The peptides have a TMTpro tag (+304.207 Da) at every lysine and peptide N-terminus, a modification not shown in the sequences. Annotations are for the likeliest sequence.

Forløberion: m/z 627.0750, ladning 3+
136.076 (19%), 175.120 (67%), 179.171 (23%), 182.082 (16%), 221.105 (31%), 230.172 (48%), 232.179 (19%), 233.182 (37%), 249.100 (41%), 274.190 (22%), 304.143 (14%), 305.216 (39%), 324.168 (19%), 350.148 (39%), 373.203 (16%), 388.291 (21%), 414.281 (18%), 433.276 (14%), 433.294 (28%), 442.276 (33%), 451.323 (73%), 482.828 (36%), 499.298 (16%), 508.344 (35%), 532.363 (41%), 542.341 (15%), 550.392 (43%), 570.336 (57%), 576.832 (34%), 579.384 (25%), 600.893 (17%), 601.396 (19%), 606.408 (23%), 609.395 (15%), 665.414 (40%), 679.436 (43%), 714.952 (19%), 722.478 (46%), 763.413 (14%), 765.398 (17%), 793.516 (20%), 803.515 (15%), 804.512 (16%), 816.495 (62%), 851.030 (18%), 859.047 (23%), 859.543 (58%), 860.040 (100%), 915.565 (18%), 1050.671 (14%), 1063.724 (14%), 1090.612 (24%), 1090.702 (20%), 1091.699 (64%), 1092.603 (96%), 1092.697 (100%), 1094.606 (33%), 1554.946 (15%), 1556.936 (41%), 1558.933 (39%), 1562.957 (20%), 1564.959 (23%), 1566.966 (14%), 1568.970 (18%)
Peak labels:
  451.32 y1+ +K
  550.39 y2+ +V
  679.44 y3+ +E
  816.50 y4+ +H
  915.57 y5+ +V
  433.28 b1+ +Q
  433.29 b2++ +K
  482.83 b3++ +V
  1063.72 b4+ +V
  532.36 b4++
  600.89 b5++ +H
  665.41 b6++ +E
  714.95 b7++ +V
  305.22 whole tag
  601.40 b5++ M+1
Likeliest peptide: QKVVHEVK
Confidence in the match: 99%
Modifications: only the fixed ones
Theoretical neutral mass: 1878.1873 Da
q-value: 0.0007
Order taken from the database: none

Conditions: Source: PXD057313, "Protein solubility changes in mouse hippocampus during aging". The sample is from Mus musculus. Peptides were produced with trypsin as the protease. Recorded with HCD fragmentation (instrument: Orbitrap Exploris 480).